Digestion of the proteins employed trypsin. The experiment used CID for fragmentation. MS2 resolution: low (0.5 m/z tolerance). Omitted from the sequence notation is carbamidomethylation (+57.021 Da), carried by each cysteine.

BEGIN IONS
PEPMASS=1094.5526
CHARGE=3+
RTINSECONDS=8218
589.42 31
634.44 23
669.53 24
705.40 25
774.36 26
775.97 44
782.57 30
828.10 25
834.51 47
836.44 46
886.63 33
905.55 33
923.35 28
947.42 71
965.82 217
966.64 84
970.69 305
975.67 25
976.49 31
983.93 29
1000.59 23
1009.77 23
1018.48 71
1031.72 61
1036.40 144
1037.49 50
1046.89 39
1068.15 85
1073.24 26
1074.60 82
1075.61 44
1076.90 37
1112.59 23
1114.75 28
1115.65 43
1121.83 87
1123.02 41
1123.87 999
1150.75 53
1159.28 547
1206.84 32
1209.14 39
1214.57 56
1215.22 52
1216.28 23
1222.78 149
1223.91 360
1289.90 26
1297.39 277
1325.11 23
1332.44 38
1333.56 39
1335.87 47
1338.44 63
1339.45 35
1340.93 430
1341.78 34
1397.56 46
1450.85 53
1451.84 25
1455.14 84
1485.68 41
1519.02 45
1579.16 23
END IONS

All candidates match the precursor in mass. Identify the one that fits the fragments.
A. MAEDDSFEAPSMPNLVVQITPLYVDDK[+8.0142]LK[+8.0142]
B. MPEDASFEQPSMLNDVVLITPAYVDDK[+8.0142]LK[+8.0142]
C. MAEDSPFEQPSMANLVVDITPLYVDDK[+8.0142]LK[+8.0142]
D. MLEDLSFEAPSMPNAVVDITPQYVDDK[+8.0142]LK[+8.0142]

MLEDLSFEAPSMPNAVVDITPQYVDDK[+8.0142]LK[+8.0142] (D).

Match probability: 0.99
Assigned peaks: y20++ = 1123.87; y21++ = 1159.28; y24++ = 1340.93; y22++ = 1223.91; y23++ = 1297.39; y10 = 1222.78; b9 = 1036.40; y9 = 1121.83; y26++ = 1455.14; y18++ = 1031.72; y12 = 1450.85; b9 isotope = 1037.49; y11 = 1335.87; y25++ = 1397.56; b7 = 836.44; b10-H2O = 1115.65; y9 isotope = 1123.02; y12 isotope = 1451.84; y5 = 634.44